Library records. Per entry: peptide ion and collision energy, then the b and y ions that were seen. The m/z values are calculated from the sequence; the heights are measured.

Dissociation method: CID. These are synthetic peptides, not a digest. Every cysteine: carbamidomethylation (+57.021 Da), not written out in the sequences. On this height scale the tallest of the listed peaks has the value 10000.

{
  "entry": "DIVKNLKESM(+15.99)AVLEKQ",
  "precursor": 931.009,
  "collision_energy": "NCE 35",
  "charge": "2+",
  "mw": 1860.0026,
  "peaks": {"873.495": [10000, "y15++"], "857.974": [4026, "b15++"], "921.471": [2208, "y8"], "1344.719": [1818, "b12"], "793.927": [1428, "b14++"], "1457.803": [1039, "b13"], "1586.846": [1039, "b14"], "517.298": [909, "y4"], "683.409": [909, "b6"], "767.419": [909, "y13++"], "816.953": [909, "y14++"], "1178.609": [909, "y10"], "1050.514": [779, "y9"], "1405.736": [779, "y12"], "811.504": [649, "b7"], "1291.693": [519, "y11"], "404.214": [390, "y3"], "687.404": [390, "y6"], "729.405": [390, "b13++"], "940.546": [390, "b8"], "1245.651": [390, "b11"], "570.325": [260, "b5"], "616.366": [260, "y5"], "834.439": [260, "y7"], "1027.578": [260, "b9"], "1174.614": [260, "b10"], "275.171": [130, "y2"], "328.187": [130, "b3"], "672.863": [130, "b12++"], "703.371": [130, "y12++"], "1533.830": [130, "y13"]}
}

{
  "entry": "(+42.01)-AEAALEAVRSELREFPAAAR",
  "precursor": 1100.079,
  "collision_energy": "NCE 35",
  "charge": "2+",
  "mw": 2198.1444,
  "peaks": {"1013.024": [10000, "b19++"], "979.034": [5898, "y18++"], "1169.580": [5400, "b11"], "632.352": [4399, "y6"], "786.934": [4299, "y14++"], "1438.765": [3999, "b13"], "953.505": [2800, "b9"], "1030.579": [2600, "y9"], "761.394": [2500, "y7"], "784.407": [2100, "b14++"], "977.505": [2100, "b18++"], "385.172": [1700, "b4"], "698.336": [1600, "b7"], "498.256": [1300, "b5"], "627.298": [1300, "b6"], "1246.654": [1300, "y11"], "485.283": [1200, "y5"], "857.942": [1100, "b15++"], "1282.664": [1100, "b12"], "1040.537": [1000, "b10"], "719.886": [800, "b13++"], "797.404": [800, "b8"], "314.135": [500, "b3"], "1159.622": [500, "y10"], "917.495": [400, "y8"], "941.987": [400, "b17++"], "1567.807": [400, "b14"], "1714.876": [400, "b15"], "623.831": [300, "y11++"], "851.455": [300, "y15++"], "943.516": [300, "y17++"], "701.881": [200, "y12++"], "751.415": [200, "y13++"], "906.468": [200, "b16++"], "907.997": [200, "y16++"], "1043.556": [200, "y19++"], "641.836": [100, "b12++"], "1882.966": [100, "b17"], "1954.003": [100, "b18"]}
}

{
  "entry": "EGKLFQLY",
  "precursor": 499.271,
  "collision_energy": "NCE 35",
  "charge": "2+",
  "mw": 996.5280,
  "peaks": {"182.081": [10000, "y1"], "295.165": [8594, "y2"], "423.224": [3594, "y3"], "816.461": [3438, "b7"], "703.377": [2188, "b6"], "408.734": [1562, "b7++"], "570.292": [1250, "y4"], "575.319": [781, "b5"], "406.239": [625, "y6++"], "683.376": [625, "y5"], "428.250": [469, "b4"], "315.166": [312, "b3"], "352.192": [156, "b6++"]}
}

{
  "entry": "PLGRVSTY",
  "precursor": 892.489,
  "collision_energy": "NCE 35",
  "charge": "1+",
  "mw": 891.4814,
  "peaks": {"711.415": [10000, "b7"], "424.267": [5762, "b4"], "682.352": [4131, "y6"], "523.335": [1631, "b5"], "625.330": [1414, "y5"], "795.436": [1414, "y7"], "610.367": [1087, "b6"], "370.161": [761, "y3"], "469.229": [544, "y4"], "268.166": [326, "b3"]}
}

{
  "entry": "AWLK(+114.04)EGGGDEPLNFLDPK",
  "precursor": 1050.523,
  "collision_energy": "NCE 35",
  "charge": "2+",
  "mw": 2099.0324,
  "peaks": {"1856.881": [10000, "b16"], "943.525": [4099, "y8"], "1028.480": [3799, "b9"], "1487.701": [2600, "y14"], "1358.659": [2400, "y13"], "1157.522": [1899, "b10"], "1244.616": [1801, "y11"], "921.965": [1500, "y16++"], "1741.854": [1500, "b15"], "865.423": [1400, "y15++"], "1301.637": [1300, "y12"], "742.388": [1100, "b5"], "1072.567": [1100, "y9"], "1481.702": [1000, "b13"], "619.345": [900, "y5"], "913.453": [900, "b8"], "1367.659": [900, "b12"], "514.743": [800, "b9++"], "613.346": [800, "b4"], "733.388": [800, "y6"], "856.431": [800, "b7"], "928.944": [700, "b16++"], "1015.005": [600, "y17++"], "799.410": [500, "b6"], "846.472": [500, "y7"], "977.471": [500, "b17++"], "1187.594": [500, "y10"], "371.208": [400, "b3"], "1254.575": [400, "b11"], "1628.770": [400, "b14"], "359.193": [300, "y3"], "472.277": [300, "y4"], "871.431": [300, "b15++"], "1729.839": [300, "y15"], "536.787": [200, "y9++"], "622.812": [200, "y11++"], "627.791": [200, "b11++"], "741.355": [200, "b13++"], "684.333": [100, "b12++"], "744.354": [100, "y14++"], "814.889": [100, "b14++"]}
}

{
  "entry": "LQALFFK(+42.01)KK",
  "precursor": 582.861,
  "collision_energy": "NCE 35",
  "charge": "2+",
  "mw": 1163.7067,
  "peaks": {"923.571": [10000, "y7"], "739.450": [4600, "y5"], "852.534": [3101, "y6"], "242.150": [2900, "b2"], "313.187": [2700, "b3"], "462.289": [2400, "y7++"], "573.340": [1899, "b5"], "592.382": [1700, "y4"], "526.319": [1600, "y8++"], "445.313": [900, "y3"], "426.271": [500, "b4"], "890.513": [400, "b7"], "1018.608": [400, "b8"], "275.208": [300, "y2"], "296.694": [200, "y4++"], "445.760": [200, "b7++"], "426.771": [100, "y6++"], "720.408": [100, "b6"], "1051.630": [100, "y8"]}
}

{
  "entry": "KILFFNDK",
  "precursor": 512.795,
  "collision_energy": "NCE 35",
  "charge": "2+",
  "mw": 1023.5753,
  "peaks": {"783.404": [10000, "y6"], "896.488": [7202, "y7"], "670.320": [3301, "y5"], "878.477": [1400, "b7"], "523.251": [1200, "y4"], "242.186": [900, "b2"], "502.339": [700, "b4"], "355.270": [600, "b3"], "262.140": [400, "y2"], "763.450": [400, "b6"], "376.183": [300, "y3"], "382.229": [300, "b6++"], "439.742": [300, "b7++"], "448.747": [300, "y7++"], "649.407": [300, "b5"], "147.113": [100, "y1"], "335.663": [100, "y5++"]}
}

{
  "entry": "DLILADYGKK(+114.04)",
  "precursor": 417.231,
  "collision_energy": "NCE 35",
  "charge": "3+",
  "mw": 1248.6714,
  "peaks": {"455.286": [10000, "b4"], "511.287": [8101, "y8++"], "398.203": [2700, "y6++"], "229.118": [2200, "b2"], "342.202": [1600, "b3"], "305.171": [300, "y4++"], "389.251": [300, "y2"], "362.685": [200, "y5++"], "446.272": [200, "y3"], "609.336": [200, "y4"], "724.362": [200, "y5"], "795.400": [200, "y6"], "261.156": [100, "y1"], "567.830": [100, "y9++"], "641.350": [100, "b6"]}
}